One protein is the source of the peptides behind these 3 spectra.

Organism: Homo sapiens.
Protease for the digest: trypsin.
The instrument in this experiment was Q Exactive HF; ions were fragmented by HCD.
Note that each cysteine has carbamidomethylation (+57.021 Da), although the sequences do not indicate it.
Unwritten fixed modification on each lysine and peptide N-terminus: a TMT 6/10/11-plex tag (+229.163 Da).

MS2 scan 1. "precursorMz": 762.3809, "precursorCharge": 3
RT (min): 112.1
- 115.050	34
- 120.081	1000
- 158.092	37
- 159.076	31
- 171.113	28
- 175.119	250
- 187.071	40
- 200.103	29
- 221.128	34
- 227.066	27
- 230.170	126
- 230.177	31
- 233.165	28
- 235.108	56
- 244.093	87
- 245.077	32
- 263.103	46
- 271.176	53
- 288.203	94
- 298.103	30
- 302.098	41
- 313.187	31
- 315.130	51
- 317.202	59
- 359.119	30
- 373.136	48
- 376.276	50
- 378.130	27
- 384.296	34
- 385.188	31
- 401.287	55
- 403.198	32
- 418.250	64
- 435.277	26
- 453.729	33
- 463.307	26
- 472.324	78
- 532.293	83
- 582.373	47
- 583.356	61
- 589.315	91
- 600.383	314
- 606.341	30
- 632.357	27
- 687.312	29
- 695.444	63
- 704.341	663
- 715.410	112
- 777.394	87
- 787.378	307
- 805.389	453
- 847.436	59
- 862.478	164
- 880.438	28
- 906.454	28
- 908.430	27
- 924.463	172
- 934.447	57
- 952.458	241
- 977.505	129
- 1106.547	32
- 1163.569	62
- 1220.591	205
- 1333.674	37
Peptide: STNGDTFLGGEDFDQALLR (confidence 0.99)
Ion assignments: y1 175.119; y2 288.203; y3 401.287; y4 472.324; y5 600.383; y6 715.410; y7 862.478; y8 977.505; y9 1106.547; y10 1163.569; y11 1220.591; y12 1333.674; y17++ 934.447; b1 317.202; b2 418.250; b3 532.293; b4 589.315; b5 704.341; b6 805.389; b7 952.458; y1-NH3 158.092; y2-NH3 271.176; y5-NH3 583.356; b5-NH3 687.312; b6-H2O 787.378; a6 777.394; a7 924.463; GG internal 115.050; GE-CO internal 159.076; LG internal 171.113; GE internal 187.071; QA internal 200.103; ED-H2O internal 227.066; DF-CO internal 235.108; DQ internal 244.093; ED internal 245.077; DF internal 263.103; GED internal 302.098; QAL internal 313.187; DQA internal 315.130; GGED internal 359.119; DFD internal 378.130; imm. F 120.081; whole tag 230.170

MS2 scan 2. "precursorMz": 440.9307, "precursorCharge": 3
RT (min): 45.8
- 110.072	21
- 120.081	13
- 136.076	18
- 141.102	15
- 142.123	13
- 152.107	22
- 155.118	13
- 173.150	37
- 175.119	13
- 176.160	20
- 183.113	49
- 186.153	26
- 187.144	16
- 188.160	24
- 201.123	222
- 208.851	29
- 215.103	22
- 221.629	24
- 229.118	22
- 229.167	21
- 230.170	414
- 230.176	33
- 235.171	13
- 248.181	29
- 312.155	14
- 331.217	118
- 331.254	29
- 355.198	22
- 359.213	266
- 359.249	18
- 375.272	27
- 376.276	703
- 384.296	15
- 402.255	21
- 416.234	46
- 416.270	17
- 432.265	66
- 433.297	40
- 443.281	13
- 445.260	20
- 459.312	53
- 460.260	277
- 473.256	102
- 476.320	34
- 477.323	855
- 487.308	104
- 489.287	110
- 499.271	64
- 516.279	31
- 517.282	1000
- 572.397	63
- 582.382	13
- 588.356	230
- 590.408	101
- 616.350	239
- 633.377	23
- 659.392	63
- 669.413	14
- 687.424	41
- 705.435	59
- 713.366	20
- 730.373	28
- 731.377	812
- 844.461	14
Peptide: ETGVDLTK (confidence 0.99)
Ion assignments: y1 376.276; y2 477.323; y3 590.408; y4 705.435; b1 359.213; b2 460.260; b3 517.282; b4 616.350; b5 731.377; b6 844.461; y1-NH3 359.249; y2-H2O 459.312; y3-H2O 572.397; y4-H2O 687.424; b3-H2O 499.271; b5-H2O 713.366; a1 331.217; a2 432.265; a3 489.287; a4 588.356; DL-CO internal 201.123; VD internal 215.103; DL internal 229.118; whole tag 230.170

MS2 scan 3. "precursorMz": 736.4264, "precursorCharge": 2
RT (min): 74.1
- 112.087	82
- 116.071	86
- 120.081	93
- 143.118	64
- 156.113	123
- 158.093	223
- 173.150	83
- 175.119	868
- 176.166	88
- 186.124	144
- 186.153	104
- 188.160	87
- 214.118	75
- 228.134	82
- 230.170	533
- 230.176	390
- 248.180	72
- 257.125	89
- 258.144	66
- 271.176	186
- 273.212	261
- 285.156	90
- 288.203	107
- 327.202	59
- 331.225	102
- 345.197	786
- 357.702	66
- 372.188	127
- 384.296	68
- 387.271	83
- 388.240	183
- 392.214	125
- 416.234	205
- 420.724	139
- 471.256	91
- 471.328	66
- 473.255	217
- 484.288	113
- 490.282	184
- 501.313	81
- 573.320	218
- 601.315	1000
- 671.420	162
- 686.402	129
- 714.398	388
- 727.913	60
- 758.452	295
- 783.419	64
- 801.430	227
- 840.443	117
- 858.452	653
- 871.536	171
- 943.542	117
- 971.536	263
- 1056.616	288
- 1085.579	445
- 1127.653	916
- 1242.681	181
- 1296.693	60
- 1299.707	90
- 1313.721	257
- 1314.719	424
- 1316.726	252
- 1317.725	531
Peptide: DAGQISGLNVLR (confidence 0.99)
Ion assignments: y1 175.119; y2 288.203; y3 387.271; y4 501.313; y6 671.420; y7 758.452; y8 871.536; y10 1056.616; y11 1127.653; b1 345.197; b2 416.234; b3 473.255; b4 601.315; b5 714.398; b6 801.430; b7 858.452; b8 971.536; b9 1085.579; y1-NH3 158.093; y2-NH3 271.176; y4-NH3 484.288; b6-H2O 783.419; b7-H2O 840.443; a2 388.240; a4 573.320; a5 686.402; a8 943.542; parent-NH3++ 727.913; NV-CO internal 186.124; NV internal 214.118; LN internal 228.134; AGQ internal 257.125; ISG internal 258.144; GLN internal 285.156; LNV internal 327.202; SGLN internal 372.188; imm. R-NH3 112.087; whole tag 230.170

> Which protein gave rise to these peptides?
Stress-70 protein, mitochondrial (HSPA9, P38646).

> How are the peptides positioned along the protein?
DAGQISGLNVLR (207-218), STNGDTFLGGEDFDQALLR (266-284), ETGVDLTK (293-300).

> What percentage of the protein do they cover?
That is 39 of 679 residues, so 6%.